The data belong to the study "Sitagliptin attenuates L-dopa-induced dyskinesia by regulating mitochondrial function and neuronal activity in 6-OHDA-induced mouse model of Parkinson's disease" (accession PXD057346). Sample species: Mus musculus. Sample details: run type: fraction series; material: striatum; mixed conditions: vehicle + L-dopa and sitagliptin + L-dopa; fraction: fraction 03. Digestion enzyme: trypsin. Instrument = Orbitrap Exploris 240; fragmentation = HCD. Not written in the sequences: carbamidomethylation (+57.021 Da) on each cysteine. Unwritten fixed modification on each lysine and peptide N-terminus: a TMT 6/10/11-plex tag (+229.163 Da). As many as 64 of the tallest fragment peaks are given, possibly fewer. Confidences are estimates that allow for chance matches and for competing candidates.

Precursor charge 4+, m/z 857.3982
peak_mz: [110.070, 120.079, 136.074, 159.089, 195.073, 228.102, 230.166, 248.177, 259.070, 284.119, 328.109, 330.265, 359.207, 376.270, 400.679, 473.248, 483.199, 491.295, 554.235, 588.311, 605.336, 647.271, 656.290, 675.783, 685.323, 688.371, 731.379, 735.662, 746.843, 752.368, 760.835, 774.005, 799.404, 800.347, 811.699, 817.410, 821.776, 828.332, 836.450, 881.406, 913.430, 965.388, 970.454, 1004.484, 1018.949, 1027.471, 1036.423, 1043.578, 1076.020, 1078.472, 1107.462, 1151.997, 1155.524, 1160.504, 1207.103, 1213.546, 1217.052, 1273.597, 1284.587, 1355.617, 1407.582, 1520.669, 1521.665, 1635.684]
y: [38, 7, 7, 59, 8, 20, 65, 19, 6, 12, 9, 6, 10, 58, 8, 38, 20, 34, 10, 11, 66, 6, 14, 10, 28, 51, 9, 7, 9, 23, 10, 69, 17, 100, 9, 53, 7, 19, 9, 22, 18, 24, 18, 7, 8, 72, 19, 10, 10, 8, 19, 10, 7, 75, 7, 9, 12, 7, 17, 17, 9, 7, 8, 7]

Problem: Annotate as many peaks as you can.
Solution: y1+ +K 376.270; y2+ +D 491.295; y3+ +N 605.336; y4+ +M(+15.99) 752.368; y5+ +E 881.406; b1+ +E 359.207; b2+ +N 473.248; b4+ +PN(+0.98) 685.323; b5+ +D 800.347; b6+ +L 913.430; b7+ +G 970.454; b8+ +G 1027.471; b9+ +W 1213.546; b10+ +A 1284.587; b11+ +A 1355.617; b12++ +H 746.843; b17++ 1018.949; b19+++ +PA 735.662; b20++ +D 1160.504; b20+++ 774.005; b21++ +L 1217.052; b21+++ 811.699; b22++ +L 1273.597; y3-NH3+ 588.311; y4-CH4SO+ 688.371; y5-CH4SO+ 817.410; y7-CH4SO+ 1043.578; b20-NH3++ 1151.997; int. PAD 284.119; int. PN(+0.98)D 328.109; H immonium 110.070; W immonium 159.089; intact tag 230.166

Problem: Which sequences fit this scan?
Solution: ENPN(+0.98)DLGGWAAHGDRESPADLLEM(+15.99)NDK (very likely, 95%)

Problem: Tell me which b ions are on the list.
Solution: b1, b2, b4, b5, b6, b7, b8, b9, b10, b11, b12, b17, b19, b20, b21 and b22.

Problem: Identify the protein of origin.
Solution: Reticulon-3 (Rtn3, Q9ES97), residues 254 to 280.

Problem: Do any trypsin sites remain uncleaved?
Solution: Uncut after R15; total 1.